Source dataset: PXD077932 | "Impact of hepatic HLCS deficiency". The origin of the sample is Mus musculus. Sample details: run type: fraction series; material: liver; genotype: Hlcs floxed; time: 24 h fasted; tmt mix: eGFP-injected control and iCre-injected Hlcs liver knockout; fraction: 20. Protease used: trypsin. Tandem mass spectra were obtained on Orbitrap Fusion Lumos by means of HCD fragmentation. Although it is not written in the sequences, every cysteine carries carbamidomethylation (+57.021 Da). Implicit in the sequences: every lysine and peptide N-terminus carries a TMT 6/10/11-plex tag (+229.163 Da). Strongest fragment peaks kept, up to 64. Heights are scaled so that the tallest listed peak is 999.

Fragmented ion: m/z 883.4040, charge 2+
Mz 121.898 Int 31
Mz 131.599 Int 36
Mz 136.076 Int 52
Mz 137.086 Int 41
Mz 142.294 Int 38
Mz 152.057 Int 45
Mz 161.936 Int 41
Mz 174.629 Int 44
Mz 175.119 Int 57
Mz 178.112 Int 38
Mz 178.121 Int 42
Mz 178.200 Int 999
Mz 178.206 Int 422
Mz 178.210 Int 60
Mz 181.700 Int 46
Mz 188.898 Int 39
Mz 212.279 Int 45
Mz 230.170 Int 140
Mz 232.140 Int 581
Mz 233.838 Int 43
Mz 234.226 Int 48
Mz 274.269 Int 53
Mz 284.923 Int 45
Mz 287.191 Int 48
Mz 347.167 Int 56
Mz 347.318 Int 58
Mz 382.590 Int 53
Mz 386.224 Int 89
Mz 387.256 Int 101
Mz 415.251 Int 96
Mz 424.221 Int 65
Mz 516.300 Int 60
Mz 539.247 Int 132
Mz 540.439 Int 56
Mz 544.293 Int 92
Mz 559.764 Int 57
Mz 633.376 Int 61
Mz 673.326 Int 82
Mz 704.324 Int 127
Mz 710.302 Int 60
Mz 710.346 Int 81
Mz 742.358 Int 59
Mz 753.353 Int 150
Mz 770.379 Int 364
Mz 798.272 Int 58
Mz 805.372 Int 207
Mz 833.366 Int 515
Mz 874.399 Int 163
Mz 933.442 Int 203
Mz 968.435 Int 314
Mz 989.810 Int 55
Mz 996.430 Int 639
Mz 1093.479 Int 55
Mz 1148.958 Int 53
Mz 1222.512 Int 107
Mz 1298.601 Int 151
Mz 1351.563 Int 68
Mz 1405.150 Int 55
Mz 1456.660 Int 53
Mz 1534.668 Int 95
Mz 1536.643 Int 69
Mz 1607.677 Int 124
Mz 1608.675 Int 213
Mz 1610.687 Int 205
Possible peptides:
* GQECEYPPTQDGR (99%)
Intensity explained: 55%
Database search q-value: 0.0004
From protein: Methionine aminopeptidase 2 (Metap2, O08663)
Protein positions: 132-144
Taxon: Mus musculus
Fragment annotation: 996.430 [b6]; 232.140 [y2]; 833.366 [b5]; 770.379 [y7]; 968.435 [a6]; 805.372 [a5]; 933.442 [y8]; 874.399 [precursor-H2O++]; 753.353 [y7-NH3]; 230.170 [intact tag]; 539.247 [PPTQD internal]; 704.324 [b4]; 1222.512 [y10]; 387.256 [a2]; 415.251 [b2]; 1534.668 [b11]; 544.293 [b3]; 673.326 [y6]; 1351.563 [y11]; 424.221 [PPTQ internal]; 516.300 [a3]; 175.119 [y1]; 347.167 [y3]; 1093.479 [b7]; 136.076 [Imm-Y]; 287.191 [b1]